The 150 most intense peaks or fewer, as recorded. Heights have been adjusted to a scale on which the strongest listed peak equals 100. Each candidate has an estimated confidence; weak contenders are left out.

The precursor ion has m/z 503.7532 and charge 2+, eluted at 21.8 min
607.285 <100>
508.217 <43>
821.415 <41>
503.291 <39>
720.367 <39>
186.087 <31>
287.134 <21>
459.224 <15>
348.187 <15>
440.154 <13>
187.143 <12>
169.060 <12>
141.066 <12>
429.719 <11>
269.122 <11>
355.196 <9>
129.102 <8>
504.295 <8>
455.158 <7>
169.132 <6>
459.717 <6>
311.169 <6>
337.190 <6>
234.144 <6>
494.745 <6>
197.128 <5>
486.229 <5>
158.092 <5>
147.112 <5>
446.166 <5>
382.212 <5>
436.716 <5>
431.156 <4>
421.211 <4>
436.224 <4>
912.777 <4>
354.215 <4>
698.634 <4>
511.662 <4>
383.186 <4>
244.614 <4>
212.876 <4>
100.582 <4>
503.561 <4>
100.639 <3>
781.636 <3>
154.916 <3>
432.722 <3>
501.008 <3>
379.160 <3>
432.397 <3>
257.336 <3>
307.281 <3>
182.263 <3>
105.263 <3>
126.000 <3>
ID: ANTIVC(cam)NSK
Estimated probability: 0.99
Modified residues: carbamidomethylation on C6
Calculated mass: 1005.4913 Da
Explained intensity: 60%
Cleavages seen: 7 of 8
Neutral mass: 1005.492 Da
Annotation:
129.10,y1-H2O
147.11,y1
158.09,a2
169.06,b2-NH3
186.09,b2
234.14,y2
269.12,b3-H2O
287.13,b3
348.19,y3
459.22,y8-H2O²⁺
459.72,y8-NH3²⁺
494.75,p-H2O²⁺
508.22,y4
607.29,y5
720.37,y6
821.42,y7

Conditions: The specimen is from Homo sapiens. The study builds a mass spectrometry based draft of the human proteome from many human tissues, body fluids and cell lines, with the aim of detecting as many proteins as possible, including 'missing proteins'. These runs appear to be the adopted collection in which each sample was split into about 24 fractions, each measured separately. Fragmentation method: HCD.